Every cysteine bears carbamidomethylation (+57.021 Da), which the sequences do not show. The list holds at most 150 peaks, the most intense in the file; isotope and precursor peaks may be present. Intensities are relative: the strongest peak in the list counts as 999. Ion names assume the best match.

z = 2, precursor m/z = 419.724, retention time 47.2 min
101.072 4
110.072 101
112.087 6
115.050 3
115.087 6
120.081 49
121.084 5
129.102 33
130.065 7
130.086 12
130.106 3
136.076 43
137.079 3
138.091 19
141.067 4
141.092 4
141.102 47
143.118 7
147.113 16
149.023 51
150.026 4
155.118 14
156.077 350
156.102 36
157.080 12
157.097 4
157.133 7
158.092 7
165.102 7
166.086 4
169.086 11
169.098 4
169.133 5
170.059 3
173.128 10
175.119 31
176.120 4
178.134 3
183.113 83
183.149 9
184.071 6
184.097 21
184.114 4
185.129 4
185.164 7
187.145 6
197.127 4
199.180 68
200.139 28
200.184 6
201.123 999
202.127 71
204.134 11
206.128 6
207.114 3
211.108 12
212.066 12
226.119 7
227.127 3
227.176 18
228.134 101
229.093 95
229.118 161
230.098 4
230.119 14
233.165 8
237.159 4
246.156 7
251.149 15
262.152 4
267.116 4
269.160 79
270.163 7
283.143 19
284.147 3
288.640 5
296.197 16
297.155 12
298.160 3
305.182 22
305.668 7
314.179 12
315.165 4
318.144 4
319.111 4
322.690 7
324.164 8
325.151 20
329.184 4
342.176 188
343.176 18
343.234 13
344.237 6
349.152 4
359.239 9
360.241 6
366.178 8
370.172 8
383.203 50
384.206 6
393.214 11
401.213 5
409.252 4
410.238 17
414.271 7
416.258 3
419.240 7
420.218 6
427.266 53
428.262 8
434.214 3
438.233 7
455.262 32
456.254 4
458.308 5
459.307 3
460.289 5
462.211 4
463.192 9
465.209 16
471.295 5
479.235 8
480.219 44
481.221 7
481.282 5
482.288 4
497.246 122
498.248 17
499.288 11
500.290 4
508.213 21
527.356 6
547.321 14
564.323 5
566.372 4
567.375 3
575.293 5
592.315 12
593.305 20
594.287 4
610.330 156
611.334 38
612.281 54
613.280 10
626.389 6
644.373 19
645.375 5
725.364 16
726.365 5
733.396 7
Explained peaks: 156.077 = y1, 269.160 = y2, 383.203 = y3, 497.246 = y4, 610.330 = y5, 305.668 = y5 2+, 229.118 = b2, 251.149 = y2-H2O, 366.178 = y3-NH3, 479.235 = y4-H2O, 480.219 = y4-NH3, 593.305 = y5-NH3, 297.155 = y5-NH3 2+, 211.108 = b2-H2O, 438.233 = b4-H2O, 201.123 = a2, 199.180 = int(LL-CO), 200.139 = int(LN-CO), 227.176 = int(LL), 228.134 = int(LN), 229.093 = int(NN), 342.176 = int(LNN), 455.262 = int(LLNN), 110.072 = imm. H, 157.080 = y1 M+1, 200.184 = int(LL-CO) M+1, 202.127 = a2 M+1, 230.098 = int(NN) M+1, 230.119 = b2 M+1, 270.163 = y2 M+1, 343.176 = int(LNN) M+1, 384.206 = y3 M+1, 481.221 = y4-NH3 M+1, 498.248 = y4 M+1, 611.334 = y5 M+1
Call: DLLNNIH
Confidence: 0.99
PTMs: none; Monoisotopic mass: 837.4345 Da; Intensity explained: 70%; Bond coverage: 5 of 6; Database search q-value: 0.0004; Protein match: LINE-1 type transposase domain-containing protein 1 (L1td1, Q587J6); Neutral mass: 837.433 Da

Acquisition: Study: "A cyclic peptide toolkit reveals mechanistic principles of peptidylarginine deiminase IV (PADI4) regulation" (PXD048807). Species sampled: Mus musculus. Sample conditions: strain: E14 mouse embryonic stem cells; material: cell lysate; genotype: stable expression of human PADI4; extract: cyclic peptide pull-down. The protein sample was treated with trypsin for digestion. Spectra were recorded on Q Exactive using HCD fragmentation.